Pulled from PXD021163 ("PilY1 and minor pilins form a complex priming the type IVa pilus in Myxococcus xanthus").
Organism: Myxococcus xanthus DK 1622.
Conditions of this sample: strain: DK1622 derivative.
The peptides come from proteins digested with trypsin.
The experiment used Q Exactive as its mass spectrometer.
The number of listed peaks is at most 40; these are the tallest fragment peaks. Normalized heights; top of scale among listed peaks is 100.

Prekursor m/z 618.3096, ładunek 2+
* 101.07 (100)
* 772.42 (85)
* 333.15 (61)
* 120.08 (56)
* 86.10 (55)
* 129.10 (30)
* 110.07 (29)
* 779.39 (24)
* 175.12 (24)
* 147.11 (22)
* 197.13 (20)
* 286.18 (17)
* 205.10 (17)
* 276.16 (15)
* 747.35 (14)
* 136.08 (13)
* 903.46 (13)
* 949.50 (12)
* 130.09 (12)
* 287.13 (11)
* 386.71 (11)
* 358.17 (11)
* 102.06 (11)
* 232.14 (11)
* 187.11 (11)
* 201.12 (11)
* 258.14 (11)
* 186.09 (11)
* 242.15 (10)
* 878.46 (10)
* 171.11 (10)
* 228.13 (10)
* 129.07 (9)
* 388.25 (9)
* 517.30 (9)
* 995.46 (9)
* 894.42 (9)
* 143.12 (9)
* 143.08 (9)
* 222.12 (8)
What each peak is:
| m/z | ion |
|---|---|
| 147.11 | y(1) +K |
| 388.25 | y(4) +AGL |
| 517.30 | y(5) +E |
| 772.42 | y(8) +PGT |
| 386.71 | y(8)^2+ |
| 903.46 | y(9) +M |
| 205.10 | b(2) +FG |
| 333.15 | b(3) +Q |
| 129.10 | y(1)-18 |
| 130.09 | y(1)-17 |
| 129.07 | int AG |
| 143.12 | int GL-28 |
| 171.11 | int GL |
| 186.09 | int GQ |
| 242.15 | int AGL |
| 86.10 | Imm-L/I |
| 101.07 | Imm-Q |
| 102.06 | Imm-E |
| 120.08 | Imm-F |
Call: FGQMPGTEAGLK
ID confidence: 0.99
Modified residues: none; Chemical formula: C54H86N14O17S; Calculated mass: 1234.6016 Da; Matched intensity: 65%; Protein match: DnaJ domain/tetratricopeptide repeat domain protein (MXAN_1145, Q1DD68); Residues: 180-191; Order taken from the database: F1-G2, P5-T7, A9-L11